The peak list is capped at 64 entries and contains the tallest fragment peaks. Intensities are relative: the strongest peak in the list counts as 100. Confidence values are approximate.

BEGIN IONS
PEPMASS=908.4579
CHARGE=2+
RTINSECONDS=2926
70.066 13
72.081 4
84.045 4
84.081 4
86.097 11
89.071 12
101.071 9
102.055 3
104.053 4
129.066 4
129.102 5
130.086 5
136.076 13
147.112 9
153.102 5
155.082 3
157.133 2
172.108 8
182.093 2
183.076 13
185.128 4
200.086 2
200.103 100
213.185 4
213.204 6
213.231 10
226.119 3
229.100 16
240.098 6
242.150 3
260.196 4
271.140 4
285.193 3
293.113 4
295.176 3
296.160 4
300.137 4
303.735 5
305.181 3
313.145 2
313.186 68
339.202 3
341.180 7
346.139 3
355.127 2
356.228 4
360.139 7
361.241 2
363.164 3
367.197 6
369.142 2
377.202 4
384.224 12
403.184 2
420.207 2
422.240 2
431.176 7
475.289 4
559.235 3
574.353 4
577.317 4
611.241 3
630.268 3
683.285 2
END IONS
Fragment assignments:
y(1) +K 147.11
y(2) +L 260.20
y(3) +T 361.24
y(4) +N 475.29
y(5) +V 574.35
b(2) +AQ 200.10
b(3) +L 313.19
b(4) +A 384.22
y(1)-H2O 129.10
y(1)-NH3 130.09
b(2)-H2O 182.09
b(2)-NH3 183.08
b(3)-H2O 295.18
b(3)-NH3 296.16
b(4)-NH3 367.20
a(2) 172.11
a(3) 285.19
a(4) 356.23
int LA-CO 157.13
int LA 185.13
int PM 229.10
int QL 242.15
int AQA 271.14
int APM 300.14
int PMM 360.14
int APMM 431.18
int PMMAQ 559.24
int PMMAQA 630.27
immonium P 70.07
immonium V 72.08
immonium Q-NH3 84.05
immonium K-NH3 84.08
immonium L/I 86.10
immonium Q 101.07
immonium M 104.05
Plausible peptides:
1) AQLAPMMAQANDVNTLK, probability 99%
Molecular formula: C76H130N22O25S2
Monoisotopic mass: 1814.9019 Da
Mass error: -0.4 ppm
Share of listed intensity explained: 74%
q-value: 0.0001
Precursor neutral mass: 1814.901 Da

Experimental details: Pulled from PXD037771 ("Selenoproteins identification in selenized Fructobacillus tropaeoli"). Taxon: Fructobacillus tropaeoli. Recorded for this sample: strain: CRL 2034; material: cell-free extract; medium: MRSf; time: 24 h growth; extract: size-exclusion chromatography selenium peak fraction, trypsin digest. The enzyme used for digestion was trypsin. Fragmentation was carried out by HCD, with Q Exactive HF as the instrument.